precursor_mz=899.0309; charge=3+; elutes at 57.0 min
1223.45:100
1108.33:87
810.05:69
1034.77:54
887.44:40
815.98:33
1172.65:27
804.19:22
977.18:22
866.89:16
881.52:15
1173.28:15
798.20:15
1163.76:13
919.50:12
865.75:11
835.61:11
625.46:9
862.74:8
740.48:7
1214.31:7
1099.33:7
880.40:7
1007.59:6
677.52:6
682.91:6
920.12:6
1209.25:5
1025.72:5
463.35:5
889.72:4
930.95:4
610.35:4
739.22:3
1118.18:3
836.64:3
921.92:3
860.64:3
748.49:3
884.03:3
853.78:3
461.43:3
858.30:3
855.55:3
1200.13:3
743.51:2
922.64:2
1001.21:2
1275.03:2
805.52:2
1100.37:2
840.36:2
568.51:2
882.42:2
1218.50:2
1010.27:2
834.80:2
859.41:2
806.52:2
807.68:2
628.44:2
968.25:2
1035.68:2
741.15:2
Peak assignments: 461.43 is y(4), 677.52 is y(6), 748.49 is y(7), 835.61 is y(8), 1007.59 is y(10), 625.46 is y(12)++, 682.91 is y(13)++, 740.48 is y(14)++, 798.20 is y(15)++, 862.74 is y(16)++, 919.50 is y(17)++, 977.18 is y(18)++, 1034.77 is y(19)++, 1108.33 is y(20)++, 1172.65 is y(21)++, 1223.45 is y(22)++, 815.98 is y(22)+++, 628.44 is b(5), 743.51 is b(6), 858.30 is b(7), 930.95 is b(16)++, 1118.18 is b(20)++, 1163.76 is y(21)-H2O++, 463.35 is b(4)-H2O, 610.35 is b(5)-H2O, 836.64 is y(8) isotope
First choice: SYTEFDDNEDDDNKGDSASETVNK
Confidence: 99%
Mass error: +0.7 ppm
Share of listed intensity explained: 61%
Backbone bonds with an ion: 16 of 23
Taxon: Saccharomyces cerevisiae

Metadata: The biological source of the sample is Saccharomyces cerevisiae. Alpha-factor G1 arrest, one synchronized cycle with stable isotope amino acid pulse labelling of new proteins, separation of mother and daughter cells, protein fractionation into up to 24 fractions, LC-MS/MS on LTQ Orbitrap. Recorded for this sample: material: mother cells; treatment: alpha-factor synchronization; time: one cell cycle after G1 release; fraction: fraction 1. Protease used: trypsin. Mass spectrometer used: LTQ Orbitrap. Expect fragment mass errors of up to 0.5 m/z.